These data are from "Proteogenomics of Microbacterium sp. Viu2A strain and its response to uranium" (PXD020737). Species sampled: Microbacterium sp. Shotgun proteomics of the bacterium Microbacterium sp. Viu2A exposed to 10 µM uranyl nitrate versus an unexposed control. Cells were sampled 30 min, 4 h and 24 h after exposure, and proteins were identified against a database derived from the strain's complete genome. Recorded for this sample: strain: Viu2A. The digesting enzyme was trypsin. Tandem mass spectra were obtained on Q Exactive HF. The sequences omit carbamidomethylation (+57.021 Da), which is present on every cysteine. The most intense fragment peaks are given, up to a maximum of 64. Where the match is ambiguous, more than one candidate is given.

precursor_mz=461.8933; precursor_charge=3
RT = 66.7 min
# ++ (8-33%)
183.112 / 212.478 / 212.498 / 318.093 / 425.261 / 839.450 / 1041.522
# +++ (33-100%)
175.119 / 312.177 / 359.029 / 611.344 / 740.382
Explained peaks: y1+ +R at 175.119 | y2+ +H at 312.177 | y3+ +L at 425.261 | y4+ +W at 611.344 | y5+ +E at 740.382 | y6+ +V at 839.450 | int(DSD) at 318.093
Proposed peptide: LNDSDVEWLHR
Estimated confidence: confident, 99%
Modifications: none | Chemical formula: C60H90N18O20 | Calculated monoisotopic mass: 1382.6579 Da | Precursor error: +0.1 ppm | Intensity explained: 63% | Bond coverage: 6 of 10 | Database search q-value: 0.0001 | Precursor neutral mass: 1382.658 Da | Stretches of unproven order: L1-D5